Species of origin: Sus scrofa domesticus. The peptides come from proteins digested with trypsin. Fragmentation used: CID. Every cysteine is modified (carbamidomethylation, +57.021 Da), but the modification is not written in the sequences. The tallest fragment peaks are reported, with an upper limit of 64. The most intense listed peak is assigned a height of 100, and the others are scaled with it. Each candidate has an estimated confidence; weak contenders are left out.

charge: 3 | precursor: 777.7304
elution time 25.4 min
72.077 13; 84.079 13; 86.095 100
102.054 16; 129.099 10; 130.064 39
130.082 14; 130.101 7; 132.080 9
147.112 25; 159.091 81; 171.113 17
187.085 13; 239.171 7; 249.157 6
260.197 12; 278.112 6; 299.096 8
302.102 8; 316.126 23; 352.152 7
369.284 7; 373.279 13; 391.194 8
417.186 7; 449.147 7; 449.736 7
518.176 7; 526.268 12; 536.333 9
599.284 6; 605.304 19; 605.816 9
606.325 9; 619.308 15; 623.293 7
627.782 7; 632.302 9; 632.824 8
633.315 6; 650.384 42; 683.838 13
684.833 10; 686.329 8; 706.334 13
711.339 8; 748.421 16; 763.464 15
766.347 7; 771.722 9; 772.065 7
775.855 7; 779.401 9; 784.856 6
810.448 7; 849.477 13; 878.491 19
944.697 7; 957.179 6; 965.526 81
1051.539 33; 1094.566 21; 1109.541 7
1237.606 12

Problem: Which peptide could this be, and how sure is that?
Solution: IGLLDHVTSDWESDINYLLK (0.99)

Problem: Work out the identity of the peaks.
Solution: 84.08 immonium K-NH3, 86.10 immonium L/I, 102.05 immonium E, 147.11 y1, 159.09 immonium W, 171.11 b2, 260.20 y2, 278.11 NY internal, 316.13 WE internal, 373.28 y3, 391.19 INY internal, 526.27 b10(2+), 536.33 y4, 619.31 b11(2+), 632.30 y10-NH3(2+), 650.38 y5, 683.84 b12(2+), 748.42 b7, 763.46 y6, 771.72 p-H2O(3+), 772.07 p-NH3(3+), 775.86 b14-H2O(2+), 784.86 b14(2+), 849.48 b8, 878.49 y7, 965.53 y8, 1051.54 b10, 1094.57 y9, 1109.54 y19(2+), 1237.61 b11

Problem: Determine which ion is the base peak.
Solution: m/z 86.095 is immonium L/I: the immonium ion of leucine or isoleucine.

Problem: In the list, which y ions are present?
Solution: y1, y2, y3, y4, y5, y6, y7, y8, y9 and y19.

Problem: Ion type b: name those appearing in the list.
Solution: b2, b7, b8, b10, b11, b12 and b14.

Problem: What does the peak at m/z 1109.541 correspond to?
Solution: At m/z 1109.541: y19(2+), corresponding to the last 19 residues (GLLDHVTSDWESDINYLLK), charge 2+.